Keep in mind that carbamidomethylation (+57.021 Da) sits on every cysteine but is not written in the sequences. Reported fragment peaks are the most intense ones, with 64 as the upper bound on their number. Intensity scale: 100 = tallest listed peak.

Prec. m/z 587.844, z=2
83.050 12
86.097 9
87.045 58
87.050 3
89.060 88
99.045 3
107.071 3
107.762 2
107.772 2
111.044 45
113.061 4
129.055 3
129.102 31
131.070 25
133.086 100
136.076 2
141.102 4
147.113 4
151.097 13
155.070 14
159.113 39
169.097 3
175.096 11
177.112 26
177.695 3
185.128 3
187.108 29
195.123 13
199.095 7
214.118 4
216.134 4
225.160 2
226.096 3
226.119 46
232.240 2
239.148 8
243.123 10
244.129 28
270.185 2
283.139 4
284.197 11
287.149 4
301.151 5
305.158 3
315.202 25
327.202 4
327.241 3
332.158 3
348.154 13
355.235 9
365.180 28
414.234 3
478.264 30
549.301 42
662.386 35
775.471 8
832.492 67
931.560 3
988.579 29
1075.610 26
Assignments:
- 86.097: L/I immonium
- 129.102: y1-H2O+
- 147.113: y1+
- 159.113: a2+
- 169.097: b2-H2O+
- 185.128: int(LA)
- 187.108: b2+
- 214.118: int(GVG)
- 216.134: a3+
- 226.119: b3-H2O+
- 244.129: b3+
- 284.197: int(GLL)
- 301.151: int(SGVG)
- 327.202: int(GVGL)
- 332.158: int(LW[+31.9898])
- 348.154: y2-NH3+
- 355.235: int(GLLA)
- 365.180: y2+
- 478.264: y3+
- 549.301: y4+
- 662.386: y5+
- 775.471: y6+
- 832.492: y7+
- 931.560: y8+
- 988.579: y9+
- 1075.610: y10+
Top hit: VSGVGLLALW[+31.9898]K
Chance of being right: 90%
Formula: C55H91N13O15
Theoretical neutral mass: 1173.6758 Da
Intensity explained: 50%
Order not fixed by the main ion series: none

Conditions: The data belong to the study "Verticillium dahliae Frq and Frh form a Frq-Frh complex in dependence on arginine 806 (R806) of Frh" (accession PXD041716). This one is from Verticillium dahliae JR2. The sample: strain: JR2; material: mycelium; medium: simulated xylem medium; time: 2 days; extract: GFP pull-down eluate. Protein cleavage by trypsin. Instrument for these spectra: Q Exactive HF. Charge deconvolution was applied to those fragments whose charge was readable.